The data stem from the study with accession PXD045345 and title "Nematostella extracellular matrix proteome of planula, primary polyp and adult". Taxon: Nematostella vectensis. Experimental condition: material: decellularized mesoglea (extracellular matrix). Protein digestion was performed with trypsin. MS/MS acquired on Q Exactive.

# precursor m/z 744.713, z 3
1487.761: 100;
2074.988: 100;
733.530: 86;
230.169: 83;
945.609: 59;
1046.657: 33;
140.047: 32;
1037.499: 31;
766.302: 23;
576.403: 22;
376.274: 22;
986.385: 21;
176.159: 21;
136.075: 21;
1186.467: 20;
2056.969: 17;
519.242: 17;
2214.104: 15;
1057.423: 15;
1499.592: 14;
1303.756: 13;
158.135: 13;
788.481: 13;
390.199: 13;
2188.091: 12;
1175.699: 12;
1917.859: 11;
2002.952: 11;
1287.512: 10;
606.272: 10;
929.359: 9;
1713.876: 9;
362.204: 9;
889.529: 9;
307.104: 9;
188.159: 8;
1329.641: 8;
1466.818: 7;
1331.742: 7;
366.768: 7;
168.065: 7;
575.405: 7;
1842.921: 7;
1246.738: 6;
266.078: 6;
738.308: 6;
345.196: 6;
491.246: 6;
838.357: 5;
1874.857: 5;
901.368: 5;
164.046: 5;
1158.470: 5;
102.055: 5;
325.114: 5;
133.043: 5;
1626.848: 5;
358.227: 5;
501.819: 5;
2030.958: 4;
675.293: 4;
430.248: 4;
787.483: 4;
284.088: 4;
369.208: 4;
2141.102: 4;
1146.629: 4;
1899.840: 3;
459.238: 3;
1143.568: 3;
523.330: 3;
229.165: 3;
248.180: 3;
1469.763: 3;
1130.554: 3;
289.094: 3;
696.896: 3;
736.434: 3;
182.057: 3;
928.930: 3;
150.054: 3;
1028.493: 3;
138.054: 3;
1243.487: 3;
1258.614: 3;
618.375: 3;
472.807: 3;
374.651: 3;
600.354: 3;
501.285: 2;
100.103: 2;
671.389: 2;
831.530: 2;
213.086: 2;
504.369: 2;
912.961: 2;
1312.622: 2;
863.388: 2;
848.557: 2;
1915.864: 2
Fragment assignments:
y2: 733.530
whole tag: 230.169
y4: 945.609
y5: 1046.657
b4: 766.302
y1: 376.274
b6: 986.385
imm(Y): 136.075
b8: 1186.467
b2: 519.242
b7: 1057.423
b11: 1499.592
y8: 1303.756
b1: 390.199
y6: 1175.699
b9: 1287.512
b3: 606.272
b5: 929.359
y11: 1713.876
a1: 362.204
y9: 1466.818
y12: 1842.921
y7: 1246.738
a4: 738.308
a2: 491.246
a5: 901.368
a8: 1158.470
imm(E): 102.055
imm(C(cam)): 133.043
y10: 1626.848
b12++: 928.930
int. TPDK[TMT6plex]: 671.389
y3-NH3: 831.530
y12-H2O++: 912.961
y3: 848.557
Shortlist:
* [TMT6plex]-C[Carbamidomethyl]ESC[Carbamidomethyl]YGAETPDK[TMT6plex]K[TMT6plex] (confidence 99%)
Mods: a TMT 6/10/11-plex tag on the N-terminus, carbamidomethylation on C1, carbamidomethylation on C4, a TMT 6/10/11-plex tag on K12 and a TMT 6/10/11-plex tag on K13; Chemical formula: C86[13C]12H157N20[15N]3O31S2; Monoisotopic mass: 2231.1171 Da; Matched intensity: 48%; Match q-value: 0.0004; From protein: Endoplasmic reticulum-Golgi intermediate compartment protein 3 (NEMVEDRAFT_v1g164913, A7S0G7); Species: Nematostella vectensis; Precursor neutral mass: 2231.117 Da; Stretches of unproven order: none